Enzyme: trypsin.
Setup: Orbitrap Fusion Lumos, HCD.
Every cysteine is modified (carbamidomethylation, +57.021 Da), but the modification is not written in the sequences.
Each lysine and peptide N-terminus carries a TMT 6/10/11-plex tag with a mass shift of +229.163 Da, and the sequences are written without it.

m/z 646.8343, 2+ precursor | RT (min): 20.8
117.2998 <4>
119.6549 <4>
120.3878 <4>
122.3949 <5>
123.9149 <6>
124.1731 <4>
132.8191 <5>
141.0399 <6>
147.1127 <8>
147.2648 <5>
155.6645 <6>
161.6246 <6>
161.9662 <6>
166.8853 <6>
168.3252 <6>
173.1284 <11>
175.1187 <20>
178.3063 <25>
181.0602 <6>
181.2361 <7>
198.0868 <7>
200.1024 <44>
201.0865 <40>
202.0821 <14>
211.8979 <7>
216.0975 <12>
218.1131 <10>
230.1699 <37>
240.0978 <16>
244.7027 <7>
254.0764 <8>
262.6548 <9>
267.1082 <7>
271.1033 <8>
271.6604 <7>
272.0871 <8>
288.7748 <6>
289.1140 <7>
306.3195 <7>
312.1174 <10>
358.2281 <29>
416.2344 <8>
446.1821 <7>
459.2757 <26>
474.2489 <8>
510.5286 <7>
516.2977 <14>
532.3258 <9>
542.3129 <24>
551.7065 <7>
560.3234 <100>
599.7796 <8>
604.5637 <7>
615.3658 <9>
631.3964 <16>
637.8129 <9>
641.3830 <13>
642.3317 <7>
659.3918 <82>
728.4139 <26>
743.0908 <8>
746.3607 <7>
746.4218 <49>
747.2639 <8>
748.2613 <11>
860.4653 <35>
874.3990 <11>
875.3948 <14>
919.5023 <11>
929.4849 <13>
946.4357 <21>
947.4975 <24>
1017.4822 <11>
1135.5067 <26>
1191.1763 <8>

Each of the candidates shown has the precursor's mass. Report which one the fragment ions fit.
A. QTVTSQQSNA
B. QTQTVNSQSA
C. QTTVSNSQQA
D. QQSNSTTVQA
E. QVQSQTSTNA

The answer is QTTVSNSQQA, option C.

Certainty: firm, 99%
Fragment ions: 198.0868 = internal-SQ-H2O; 200.1024 = y2-H2O; 201.0865 = y2-NH3; 202.0821 = internal-SN; 216.0975 = internal-SQ; 218.1131 = y2; 230.1699 = cleaved tag; 271.1033 = internal-SNS-H2O; 289.1140 = internal-SNS; 358.2281 = b1; 459.2757 = b2; 532.3258 = a3; 542.3129 = b3-H2O; 560.3234 = b3; 631.3964 = a4; 641.3830 = b4-H2O; 659.3918 = b4; 728.4139 = b5-H2O; 746.4218 = b5; 860.4653 = b6; 919.5023 = a7; 929.4849 = b7-H2O; 947.4975 = b7